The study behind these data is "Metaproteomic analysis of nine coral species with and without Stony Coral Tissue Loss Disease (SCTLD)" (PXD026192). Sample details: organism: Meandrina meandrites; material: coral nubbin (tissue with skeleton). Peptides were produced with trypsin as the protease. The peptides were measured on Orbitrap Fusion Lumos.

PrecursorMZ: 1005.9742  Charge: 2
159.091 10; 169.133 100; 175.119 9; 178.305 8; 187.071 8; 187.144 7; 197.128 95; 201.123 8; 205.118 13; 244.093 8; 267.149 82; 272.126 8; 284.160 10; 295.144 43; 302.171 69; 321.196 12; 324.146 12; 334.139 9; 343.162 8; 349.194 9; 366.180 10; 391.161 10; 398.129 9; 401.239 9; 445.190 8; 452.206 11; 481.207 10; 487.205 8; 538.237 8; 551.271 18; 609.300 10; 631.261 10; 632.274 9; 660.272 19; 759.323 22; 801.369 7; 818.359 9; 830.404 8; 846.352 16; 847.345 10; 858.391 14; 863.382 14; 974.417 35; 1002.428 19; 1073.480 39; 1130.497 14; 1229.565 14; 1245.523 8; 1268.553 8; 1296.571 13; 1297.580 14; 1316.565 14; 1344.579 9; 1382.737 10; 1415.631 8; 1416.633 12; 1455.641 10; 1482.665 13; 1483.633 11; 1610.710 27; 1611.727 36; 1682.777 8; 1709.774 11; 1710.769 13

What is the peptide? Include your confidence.
FFADGVSQGSYHWQVPVS
P(correct): 0.99

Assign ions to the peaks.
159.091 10 [imm(W)]; 169.133 100 [?]; 175.119 9 [?]; 178.305 8 [?]; 187.071 8 [?]; 187.144 7 [?]; 197.128 95 [?]; 201.123 8 [?]; 205.118 13 [y2]; 244.093 8 [int ADG]; 267.149 82 [a2]; 272.126 8 [int DGV]; 284.160 10 [y3-H2O]; 295.144 43 [b2]; 302.171 69 [y3]; 321.196 12 [?]; 324.146 12 [?]; 334.139 9 [int FAD]; 343.162 8 [int ADGV]; 349.194 9 [?]; 366.180 10 [b3]; 391.161 10 [int FADG]; 398.129 9 [?]; 401.239 9 [y4]; 445.190 8 [?]; 452.206 11 [int HWQ]; 481.207 10 [b4]; 487.205 8 [?]; 538.237 8 [b5]; 551.271 18 [int HWQV]; 609.300 10 [?]; 631.261 10 [?]; 632.274 9 [?]; 660.272 19 [?]; 759.323 22 [?]; 801.369 7 [?]; 818.359 9 [?]; 830.404 8 [?]; 846.352 16 [?]; 847.345 10 [?]; 858.391 14 [?]; 863.382 14 [?]; 974.417 35 [?]; 1002.428 19 [?]; 1073.480 39 [?]; 1130.497 14 [?]; 1229.565 14 [?]; 1245.523 8 [?]; 1268.553 8 [?]; 1296.571 13 [b12]; 1297.580 14 [b12 isotope]; 1316.565 14 [?]; 1344.579 9 [?]; 1382.737 10 [?]; 1415.631 8 [?]; 1416.633 12 [?]; 1455.641 10 [?]; 1482.665 13 [b13]; 1483.633 11 [?]; 1610.710 27 [b14]; 1611.727 36 [b14 isotope]; 1682.777 8 [?]; 1709.774 11 [b15]; 1710.769 13 [b15 isotope]

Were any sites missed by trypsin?
No site was missed.

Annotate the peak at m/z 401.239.
m/z 401.239 = y4; the last 4 residues (VPVS), charge 1+.

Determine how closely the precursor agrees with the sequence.
The calculated m/z equals 1005.9709; accordingly, the error equals +3.3 ppm.